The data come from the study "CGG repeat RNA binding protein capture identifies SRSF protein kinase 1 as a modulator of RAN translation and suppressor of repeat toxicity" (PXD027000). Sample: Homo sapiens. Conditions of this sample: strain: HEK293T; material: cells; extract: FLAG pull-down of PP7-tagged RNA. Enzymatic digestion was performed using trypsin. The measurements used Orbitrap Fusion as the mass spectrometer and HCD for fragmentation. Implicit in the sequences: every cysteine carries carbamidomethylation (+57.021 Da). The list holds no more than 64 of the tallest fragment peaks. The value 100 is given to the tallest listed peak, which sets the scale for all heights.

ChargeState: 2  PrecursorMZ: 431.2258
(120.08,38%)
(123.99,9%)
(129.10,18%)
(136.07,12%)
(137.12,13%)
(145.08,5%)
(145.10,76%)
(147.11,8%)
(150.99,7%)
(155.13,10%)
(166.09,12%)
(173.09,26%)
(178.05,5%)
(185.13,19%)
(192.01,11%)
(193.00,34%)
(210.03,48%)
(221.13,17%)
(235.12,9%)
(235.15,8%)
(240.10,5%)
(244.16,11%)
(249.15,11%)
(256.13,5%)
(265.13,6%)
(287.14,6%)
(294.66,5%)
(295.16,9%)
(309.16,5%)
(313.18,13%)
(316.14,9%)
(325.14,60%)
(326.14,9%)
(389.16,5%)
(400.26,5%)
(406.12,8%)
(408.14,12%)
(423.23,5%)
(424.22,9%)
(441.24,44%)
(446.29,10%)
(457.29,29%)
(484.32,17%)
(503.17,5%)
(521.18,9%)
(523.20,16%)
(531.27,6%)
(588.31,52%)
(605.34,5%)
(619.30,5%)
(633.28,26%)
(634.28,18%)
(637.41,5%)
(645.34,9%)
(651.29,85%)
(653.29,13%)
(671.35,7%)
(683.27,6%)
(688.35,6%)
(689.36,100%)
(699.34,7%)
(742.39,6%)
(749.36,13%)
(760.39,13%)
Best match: TATFQQR(+10.01)
P(correct): 0.99
Bond coverage: 6 of 6 | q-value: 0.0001 | From protein: Polymerase delta-interacting protein 3 (POLDIP3, Q9BY77) | Residues: 47-53 | Taxon: Homo sapiens | Order taken from the database: none
Ions assigned: {"y1 +R(+10.01)": 185.13, "y2 +Q": 313.18, "y3 +Q": 441.24, "y4 +F": 588.31, "y4^2+": 294.66, "y5 +T": 689.36, "y6 +A": 760.39, "b2 +TA": 173.09, "y3-H2O": 423.23, "y3-NH3": 424.22, "y5-H2O": 671.35, "y6-H2O": 742.39, "b3-H2O": 256.13, "a2": 145.10, "imm F": 120.08}